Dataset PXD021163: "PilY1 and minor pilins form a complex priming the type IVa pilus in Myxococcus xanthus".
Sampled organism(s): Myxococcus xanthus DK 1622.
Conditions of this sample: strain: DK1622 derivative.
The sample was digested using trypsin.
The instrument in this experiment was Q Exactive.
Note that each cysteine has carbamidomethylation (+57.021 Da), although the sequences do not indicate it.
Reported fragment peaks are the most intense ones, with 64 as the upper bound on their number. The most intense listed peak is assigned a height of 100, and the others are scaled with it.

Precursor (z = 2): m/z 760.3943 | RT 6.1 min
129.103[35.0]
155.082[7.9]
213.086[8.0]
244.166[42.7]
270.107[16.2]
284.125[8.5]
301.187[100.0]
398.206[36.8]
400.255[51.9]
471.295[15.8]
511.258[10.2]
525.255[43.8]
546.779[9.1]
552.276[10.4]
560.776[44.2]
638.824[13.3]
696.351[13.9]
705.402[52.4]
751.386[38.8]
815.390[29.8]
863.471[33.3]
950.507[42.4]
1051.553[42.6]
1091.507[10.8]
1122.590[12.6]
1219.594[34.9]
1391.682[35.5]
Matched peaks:
y3	301.187
y7	705.402
y4	400.255
b12 2+	560.776
b11 2+	525.255
y2	244.166
y11	1051.553
y10	950.507
precursor-H2O 2+	751.386
b4	398.206
y15	1391.682
y1-H2O	129.103
b13	1219.594
y9	863.471
b9	815.390
internal-GPD	270.107
y5	471.295
y15 2+	696.351
b14 2+	638.824
y12	1122.590
b6-H2O	552.276
internal-PDA	284.125
internal-PD	213.086
internal-GP	155.082
Rank 1: KGPDATSGTPHAVGPK - 99%
Formula: C65H106N20O22
Error: -3.3 ppm
Bond coverage: 10 of 15
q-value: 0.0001
Protein's organism: Myxococcus xanthus
Precursor neutral mass: 1518.774 Da